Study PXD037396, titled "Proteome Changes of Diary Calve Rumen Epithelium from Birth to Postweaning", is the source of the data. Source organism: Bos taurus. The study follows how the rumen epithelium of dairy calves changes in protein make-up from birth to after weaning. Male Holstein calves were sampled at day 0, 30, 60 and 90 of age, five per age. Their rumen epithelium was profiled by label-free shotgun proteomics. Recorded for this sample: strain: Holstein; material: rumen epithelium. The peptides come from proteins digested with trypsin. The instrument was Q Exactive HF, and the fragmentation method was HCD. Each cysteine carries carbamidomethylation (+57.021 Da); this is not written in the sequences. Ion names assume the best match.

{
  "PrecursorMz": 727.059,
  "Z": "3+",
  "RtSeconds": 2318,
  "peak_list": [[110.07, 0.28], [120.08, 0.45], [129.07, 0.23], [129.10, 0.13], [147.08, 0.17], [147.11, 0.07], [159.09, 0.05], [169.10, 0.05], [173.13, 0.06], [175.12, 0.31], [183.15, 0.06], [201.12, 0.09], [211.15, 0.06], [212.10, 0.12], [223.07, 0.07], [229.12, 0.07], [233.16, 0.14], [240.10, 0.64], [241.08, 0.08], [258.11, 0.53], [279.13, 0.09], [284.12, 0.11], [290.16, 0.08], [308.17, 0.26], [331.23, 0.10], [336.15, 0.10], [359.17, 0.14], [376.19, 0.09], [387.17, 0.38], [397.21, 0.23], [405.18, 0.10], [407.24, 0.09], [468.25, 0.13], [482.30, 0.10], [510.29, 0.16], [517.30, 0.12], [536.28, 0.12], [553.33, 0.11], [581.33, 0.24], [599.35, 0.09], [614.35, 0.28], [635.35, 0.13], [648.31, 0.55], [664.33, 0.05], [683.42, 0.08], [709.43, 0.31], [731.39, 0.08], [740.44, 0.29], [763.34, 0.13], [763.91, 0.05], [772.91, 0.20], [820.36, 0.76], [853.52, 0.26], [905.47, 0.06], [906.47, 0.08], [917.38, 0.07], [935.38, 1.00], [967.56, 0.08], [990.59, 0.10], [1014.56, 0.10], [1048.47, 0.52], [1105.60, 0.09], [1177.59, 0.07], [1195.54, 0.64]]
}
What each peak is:
175.12,y1
683.42,y6
740.44,y7
853.52,y8
990.59,y9
1105.60,y10
772.91,y15++
308.17,b3
407.24,b4
536.28,b5
635.35,b6
763.91,y15-H2O++
290.16,b3-H2O
110.07,H immonium
Peptide candidates:
- GIHVEVPAAEAN[Deamidated]HLGPLQVAR (0.95)
Modified residues: deamidation on N12; Chemical formula: C96H155N29O29; Calculated monoisotopic mass: 2178.1546 Da; Neutral mass: 2178.155 Da